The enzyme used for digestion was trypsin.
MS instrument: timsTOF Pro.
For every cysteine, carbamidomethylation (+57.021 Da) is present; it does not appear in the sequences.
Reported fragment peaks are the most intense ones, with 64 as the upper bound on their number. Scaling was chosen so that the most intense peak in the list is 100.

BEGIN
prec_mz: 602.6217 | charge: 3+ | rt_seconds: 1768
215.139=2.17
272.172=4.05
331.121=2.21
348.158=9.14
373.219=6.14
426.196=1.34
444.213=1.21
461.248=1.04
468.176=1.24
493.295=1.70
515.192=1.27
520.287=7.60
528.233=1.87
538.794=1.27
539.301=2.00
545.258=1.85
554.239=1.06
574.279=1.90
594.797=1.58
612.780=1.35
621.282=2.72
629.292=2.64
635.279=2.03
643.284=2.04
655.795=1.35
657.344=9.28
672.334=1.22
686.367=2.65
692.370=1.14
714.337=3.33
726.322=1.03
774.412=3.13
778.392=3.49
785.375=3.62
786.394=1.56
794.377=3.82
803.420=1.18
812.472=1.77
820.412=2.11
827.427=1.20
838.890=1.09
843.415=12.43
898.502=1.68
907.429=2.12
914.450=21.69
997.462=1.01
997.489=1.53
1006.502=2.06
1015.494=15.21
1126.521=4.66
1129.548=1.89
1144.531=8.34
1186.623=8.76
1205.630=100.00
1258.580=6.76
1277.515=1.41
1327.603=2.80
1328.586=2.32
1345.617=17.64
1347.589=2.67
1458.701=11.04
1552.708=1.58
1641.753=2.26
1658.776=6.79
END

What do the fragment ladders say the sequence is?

For precursor m/z 602.6217 and charge 3+: neutral mass 1804.843 Da.

y series, read from the C-terminus, starting from water plus a proton (19.018):
y2 272.172: +253.154 = possibly P + R (order not shown)
y3 373.219: +101.047 = T
y4 520.287: +147.068 = F
y5 657.344: +137.057 = H
y6 786.394: +129.050 = E
y7 843.415: +57.021 = G
y8 914.450: +71.035 = A
y9 1015.494: +101.044 = T
y10 1144.531: +129.037 = E
y11 1258.580: +114.049 = N
y12 1345.617: +87.037 = S
y13 1458.701: +113.084 = L/I
y15 1658.776: +200.075 = possibly A + E (order not shown)
Last y ion to MH+: 147.07 = F

b ions, from the N-terminus, starting at a proton (1.007):
b 348.158: +347.151 = an unassigned stretch
b 461.248: +113.090 = L/I

Partial sequence: F[gap 200.075]LSNETAGEHFT[gap 253.154]. L = Leu or Ile.

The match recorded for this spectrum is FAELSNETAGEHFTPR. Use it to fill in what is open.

200.075: AE, 200.080 by calculation
253.154: PR, 253.154 by calculation
The peptide's calculated mass is 1804.838 Da.

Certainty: firm, 99%
Explained peaks: 272.172: y2, 373.219: y3, 520.287: y4, 657.344: y5, 786.394: y6, 843.415: y7, 914.450: y8, 1015.494: y9, 1144.531: y10, 1258.580: y11, 1345.617: y12, 1458.701: y13, 794.377: y14++, 1658.776: y15, 348.158: b3, 461.248: b4, 997.489: y9-H2O, 1126.521: y10-H2O, 621.282: y11-NH3++, 1327.603: y12-H2O, 1328.586: y12-NH3, 785.375: y14-H2O++, 1641.753: y15-NH3, 635.279: b12-NH3++, 444.213: internal ELSN